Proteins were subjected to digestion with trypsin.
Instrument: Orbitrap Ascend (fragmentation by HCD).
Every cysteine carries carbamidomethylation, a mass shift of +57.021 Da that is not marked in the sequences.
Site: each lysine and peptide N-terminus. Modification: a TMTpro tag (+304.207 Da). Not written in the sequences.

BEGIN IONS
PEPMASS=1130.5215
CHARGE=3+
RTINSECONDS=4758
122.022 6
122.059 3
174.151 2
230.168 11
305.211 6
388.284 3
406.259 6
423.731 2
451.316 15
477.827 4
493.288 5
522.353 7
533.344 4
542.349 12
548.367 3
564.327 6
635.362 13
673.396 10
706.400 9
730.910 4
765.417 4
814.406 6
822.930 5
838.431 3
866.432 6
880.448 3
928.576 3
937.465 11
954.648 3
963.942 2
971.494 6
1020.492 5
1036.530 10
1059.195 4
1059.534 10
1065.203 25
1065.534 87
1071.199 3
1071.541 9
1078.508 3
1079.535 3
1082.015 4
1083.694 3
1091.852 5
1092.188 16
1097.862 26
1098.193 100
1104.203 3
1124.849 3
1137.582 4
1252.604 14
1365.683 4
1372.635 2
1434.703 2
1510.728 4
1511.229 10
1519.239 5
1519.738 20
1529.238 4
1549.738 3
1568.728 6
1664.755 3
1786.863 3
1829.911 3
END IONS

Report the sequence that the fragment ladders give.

The precursor ion at m/z 1130.5215 carries charge 3+, so its neutral mass is 3388.543 Da.

From the C-terminus, the y series, with water plus one proton (19.018) as its origin:
y1 451.316: +432.298 = K(+304.21)
y2 522.353: +71.037 = A
y3 954.648: +432.295 = K(+304.21)
y4 1083.694: +129.046 = E
Beyond the last y ion, up to the whole peptide (MH+): 2305.86 = a stretch of undetermined residues

b series, read from the N-terminus, starting from a proton (1.007):
b1 406.259: +405.252 = T with the terminal +304.21
b2 493.288: +87.029 = S
b3 564.327: +71.039 = A
b4 635.362: +71.035 = A
b5 706.400: +71.038 = A
b6 866.432: +160.032 = C(+57.02)
b7 937.465: +71.033 = A
b8 1036.530: +99.065 = V
b9 1137.582: +101.052 = T
b10 1252.604: +115.022 = D
b11 1365.683: +113.079 = L/I

From b 1365.683, y 1083.694 and the neutral mass: 941.18 = a stretch of undetermined residues

Combined: TSAAACAVTDL{941.18}EKAK. These steps give only the mass of each gap. Read L as L or I.

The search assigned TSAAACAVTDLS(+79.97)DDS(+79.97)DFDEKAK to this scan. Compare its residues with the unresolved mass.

Gap 941.18 -> S(+79.97)DDS(+79.97)DFD (941.173)
Total: 3388.560 Da calculated, 3388.543 Da from the precursor.

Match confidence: 0.99
Annotated peaks: 451.32 = y1+, 522.35 = y2+, 954.65 = y3+, 477.83 = y3++, 1083.69 = y4+, 542.35 = y4++, 673.40 = y6++, 730.91 = y7++, 814.41 = y8++, 406.26 = b1+, 493.29 = b2+, 564.33 = b3+, 635.36 = b4+, 706.40 = b5+, 866.43 = b6+, 937.47 = b7+, 1036.53 = b8+, 1137.58 = b9+, 1252.60 = b10+, 1365.68 = b11+, 533.34 = y4-H2O++, 765.42 = y8-H3PO4++, 822.93 = y9-H3PO4++, 880.45 = y10-H3PO4++, 963.94 = y11-H3PO4++, 1020.49 = y12-H3PO4++, 1434.70 = b12-H3PO4+, 1549.74 = b13-H3PO4+, 1664.76 = b14-H3PO4+, 838.43 = a6+, 1097.86 = parent-H3PO4+++, 1124.85 = parent-NH3+++, 305.21 = tag ion